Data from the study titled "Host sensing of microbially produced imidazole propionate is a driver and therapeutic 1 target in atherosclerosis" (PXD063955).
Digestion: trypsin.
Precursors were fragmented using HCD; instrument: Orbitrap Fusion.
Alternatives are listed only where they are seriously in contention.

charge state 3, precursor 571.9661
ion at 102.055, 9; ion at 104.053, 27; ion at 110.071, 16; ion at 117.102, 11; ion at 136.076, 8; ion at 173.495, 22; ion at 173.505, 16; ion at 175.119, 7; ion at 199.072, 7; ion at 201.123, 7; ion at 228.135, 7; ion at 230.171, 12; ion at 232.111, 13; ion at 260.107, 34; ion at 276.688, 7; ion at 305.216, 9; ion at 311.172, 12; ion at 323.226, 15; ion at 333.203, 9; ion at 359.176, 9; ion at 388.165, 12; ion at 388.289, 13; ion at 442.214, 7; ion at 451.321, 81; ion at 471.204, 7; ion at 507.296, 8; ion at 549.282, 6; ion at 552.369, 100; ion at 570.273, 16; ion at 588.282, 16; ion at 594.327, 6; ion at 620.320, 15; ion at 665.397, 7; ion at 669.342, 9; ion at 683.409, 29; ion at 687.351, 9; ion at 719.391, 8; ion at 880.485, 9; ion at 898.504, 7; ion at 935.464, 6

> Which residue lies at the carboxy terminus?
Lysine, symbol K.

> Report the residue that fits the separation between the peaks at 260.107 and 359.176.
The spacing comes out at 99.069. That corresponds to valine (V), residue mass 99.068.

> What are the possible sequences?
VC[+57.0215]VQTVESGAMTK[+304.2071]
Match confidence: 99%

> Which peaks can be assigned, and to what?
451.321 is y1, 552.369 is y2, 276.688 is y2^2, 683.409 is y3, 898.504 is y6, 260.107 is b2, 359.176 is b3, 588.282 is b5, 687.351 is b6, 665.397 is y3-18, 333.203 is y3-18^2, 880.485 is y6-18, 719.391 is y11-17^2, 570.273 is b5-18, 669.342 is b6-18, 232.111 is a2, 201.123 is internal TV, 228.135 is internal VQ, 388.165 is internal C[+57.0215]VQ, 102.055 is imm(E), 104.053 is imm(M), 305.216 is tag ion